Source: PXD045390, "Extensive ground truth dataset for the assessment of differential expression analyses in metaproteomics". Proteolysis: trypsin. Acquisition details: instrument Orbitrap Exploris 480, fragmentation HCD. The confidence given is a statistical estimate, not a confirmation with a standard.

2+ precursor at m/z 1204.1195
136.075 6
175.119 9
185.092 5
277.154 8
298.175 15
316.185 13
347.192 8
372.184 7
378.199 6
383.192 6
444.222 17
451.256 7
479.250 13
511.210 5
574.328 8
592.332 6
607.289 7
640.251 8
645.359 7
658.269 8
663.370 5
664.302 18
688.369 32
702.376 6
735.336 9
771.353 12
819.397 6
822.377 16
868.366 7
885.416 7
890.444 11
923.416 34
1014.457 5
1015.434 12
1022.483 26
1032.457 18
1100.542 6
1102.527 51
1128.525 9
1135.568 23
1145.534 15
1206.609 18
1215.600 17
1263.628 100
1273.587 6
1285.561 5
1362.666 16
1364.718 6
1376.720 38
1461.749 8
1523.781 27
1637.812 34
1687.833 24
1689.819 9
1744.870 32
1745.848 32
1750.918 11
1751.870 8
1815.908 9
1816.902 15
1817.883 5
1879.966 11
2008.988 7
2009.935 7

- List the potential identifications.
  TTIYLAGPEVFLPDAMPIMAEK
Conf.: very strong
Other candidates: none close

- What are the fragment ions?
  imm(Y) (136.075); b2-H2O (185.092); b3-H2O (298.175); b3 (316.185); y3 (347.192); int(TIY) (378.199); int(GPEV) (383.192); a4 (451.256); b4 (479.250); b5-H2O (574.328); b5 (592.332); b6-H2O (645.359); b6 (663.370); y6 (688.369); b7-H2O (702.376); y7 (819.397); y8 (890.444); y10 (1102.527); y11 (1215.600); y12 (1362.666); y13 (1461.749); y15 (1687.833); y16 (1744.870); y17 (1815.908); b17 (1816.902)

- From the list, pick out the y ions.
  y3, y6, y7, y8, y10, y11, y12, y13, y15, y16 and y17.

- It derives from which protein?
  Nucleoside 2-deoxyribosyltransferase (RL1816, Q1MI99, Rhizobium johnstonii), residues 2 to 23 (shared; other genes: 8).

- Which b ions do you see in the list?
  b3, b4, b5, b6 and b17.